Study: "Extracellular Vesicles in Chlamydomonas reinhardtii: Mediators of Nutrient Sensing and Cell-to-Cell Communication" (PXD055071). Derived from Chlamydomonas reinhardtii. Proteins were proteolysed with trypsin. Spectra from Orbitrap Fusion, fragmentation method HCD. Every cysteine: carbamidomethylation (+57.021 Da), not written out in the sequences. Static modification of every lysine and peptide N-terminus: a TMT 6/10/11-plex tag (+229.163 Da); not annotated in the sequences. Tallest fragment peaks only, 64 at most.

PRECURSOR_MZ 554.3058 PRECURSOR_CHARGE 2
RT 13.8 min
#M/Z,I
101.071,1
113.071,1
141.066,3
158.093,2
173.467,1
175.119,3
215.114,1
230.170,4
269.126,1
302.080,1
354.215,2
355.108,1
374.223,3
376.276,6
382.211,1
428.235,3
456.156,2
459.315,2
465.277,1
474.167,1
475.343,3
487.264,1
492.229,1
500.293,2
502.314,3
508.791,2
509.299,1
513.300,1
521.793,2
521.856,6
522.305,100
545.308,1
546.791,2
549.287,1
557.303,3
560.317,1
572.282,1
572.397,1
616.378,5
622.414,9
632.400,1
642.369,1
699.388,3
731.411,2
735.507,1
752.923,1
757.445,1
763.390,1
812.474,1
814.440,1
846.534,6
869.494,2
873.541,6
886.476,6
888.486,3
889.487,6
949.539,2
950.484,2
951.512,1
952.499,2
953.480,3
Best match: M[Oxidation]DLTGLGR [strong]
Chemical formula: C43[13C]4H83N12[15N]O15S | Calculated mass: 1106.5957 Da | Mass error: +1.2 ppm | Bonds covered: 4 of 7 | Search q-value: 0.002 | Taxon: Chlamydomonas reinhardtii
Peak assignments:
ion	m/z
y1-NH3	158.09
y1	175.12
y2-NH3	215.11
tag ion	230.17
b2-CH4SO	428.24
b2	492.23
parent-CH4SO++	522.31
parent-H2O++	545.31
y6	616.38
b4-CH4SO	642.37
b5-CH4SO	699.39
y7	731.41
b5	763.39
b6-CH4SO	812.47
b7-CH4SO	869.49